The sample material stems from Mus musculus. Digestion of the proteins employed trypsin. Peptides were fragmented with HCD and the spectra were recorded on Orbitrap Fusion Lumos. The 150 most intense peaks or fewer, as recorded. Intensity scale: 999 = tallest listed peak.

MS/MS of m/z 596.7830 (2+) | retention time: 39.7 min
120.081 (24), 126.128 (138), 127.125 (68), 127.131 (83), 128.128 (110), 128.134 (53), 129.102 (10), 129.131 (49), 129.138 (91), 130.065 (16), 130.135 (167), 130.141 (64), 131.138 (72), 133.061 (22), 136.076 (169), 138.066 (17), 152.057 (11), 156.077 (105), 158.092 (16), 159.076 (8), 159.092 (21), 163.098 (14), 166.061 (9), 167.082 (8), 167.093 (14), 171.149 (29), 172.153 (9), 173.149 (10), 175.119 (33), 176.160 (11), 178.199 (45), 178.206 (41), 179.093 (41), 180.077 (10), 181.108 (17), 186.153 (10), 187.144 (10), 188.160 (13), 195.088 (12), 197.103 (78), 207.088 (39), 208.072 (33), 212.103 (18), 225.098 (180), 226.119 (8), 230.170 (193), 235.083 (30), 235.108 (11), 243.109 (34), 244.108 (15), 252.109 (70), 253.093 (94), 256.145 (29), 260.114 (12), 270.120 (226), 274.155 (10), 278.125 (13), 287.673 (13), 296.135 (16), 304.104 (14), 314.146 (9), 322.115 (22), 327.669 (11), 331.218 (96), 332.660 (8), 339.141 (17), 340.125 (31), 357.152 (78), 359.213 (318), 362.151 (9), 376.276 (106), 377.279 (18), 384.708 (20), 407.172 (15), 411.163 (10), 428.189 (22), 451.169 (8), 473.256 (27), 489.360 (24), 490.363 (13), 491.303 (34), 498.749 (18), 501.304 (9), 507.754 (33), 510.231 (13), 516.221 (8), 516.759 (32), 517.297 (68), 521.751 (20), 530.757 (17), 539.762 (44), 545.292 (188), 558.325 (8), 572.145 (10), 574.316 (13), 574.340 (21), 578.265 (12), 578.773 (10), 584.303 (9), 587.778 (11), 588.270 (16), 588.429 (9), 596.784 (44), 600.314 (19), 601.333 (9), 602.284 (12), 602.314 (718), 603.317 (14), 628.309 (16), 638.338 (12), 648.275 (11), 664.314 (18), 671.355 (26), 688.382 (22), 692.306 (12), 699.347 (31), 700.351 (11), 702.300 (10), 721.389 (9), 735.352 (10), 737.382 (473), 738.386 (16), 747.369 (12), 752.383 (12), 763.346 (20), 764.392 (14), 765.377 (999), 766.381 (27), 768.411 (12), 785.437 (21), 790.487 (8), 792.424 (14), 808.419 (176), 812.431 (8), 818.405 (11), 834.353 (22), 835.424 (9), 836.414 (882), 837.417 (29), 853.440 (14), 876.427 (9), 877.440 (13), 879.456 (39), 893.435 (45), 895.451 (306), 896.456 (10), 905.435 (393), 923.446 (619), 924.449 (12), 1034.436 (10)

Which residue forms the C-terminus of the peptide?
Asparagine (N)

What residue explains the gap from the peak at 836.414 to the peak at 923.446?
The peaks are 87.032 apart, matching serine (S) with residue mass 87.032.

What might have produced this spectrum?
1. [TMT6plex]-EWGYASHN (prob. 0.99)

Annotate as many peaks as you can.
126.128 reporter, 127.125 reporter, 127.131 reporter, 128.128 reporter, 128.134 reporter, 129.131 reporter, 129.138 reporter, 130.135 reporter, 130.141 reporter, 131.138 reporter, 133.061 y1, 136.076 imm(Y), 159.076 int(AS), 159.092 imm(W), 197.103 int(SH-CO), 207.088 int(SH-H2O), 225.098 int(SH), 230.170 intact tag, 235.108 int(YA), 244.108 int(WG), 252.109 y2-H2O, 253.093 y2-NH3, 270.120 y2, 278.125 int(ASH-H2O), 296.135 int(ASH), 331.218 a1, 339.141 y3-H2O, 340.125 y3-NH3, 357.152 y3, 359.213 b1, 407.172 int(WGY), 411.163 y4-NH3, 428.189 y4, 517.297 a2, 521.751 b7-H2O^2, 530.757 b7^2, 545.292 b2, 574.316 a3, 584.303 b3-H2O, 587.778 parent-H2O^2, 588.270 parent-NH3^2, 596.784 parent^2, 602.314 b3, 603.317 b3 isotope, 648.275 y6, 737.382 a4, 738.386 a4 isotope, 747.369 b4-H2O, 765.377 b4, 766.381 b4 isotope, 808.419 a5, 818.405 b5-H2O, 834.353 y7, 836.414 b5, 837.417 b5 isotope, 895.451 a6, 896.456 a6 isotope, 905.435 b6-H2O, 923.446 b6, 924.449 b6 isotope

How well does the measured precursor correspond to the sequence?
A theoretical m/z of 596.7829 puts the error at +0.2 ppm.

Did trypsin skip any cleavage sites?
No.

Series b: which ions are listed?
b1, b2, b3, b4, b5, b6 and b7.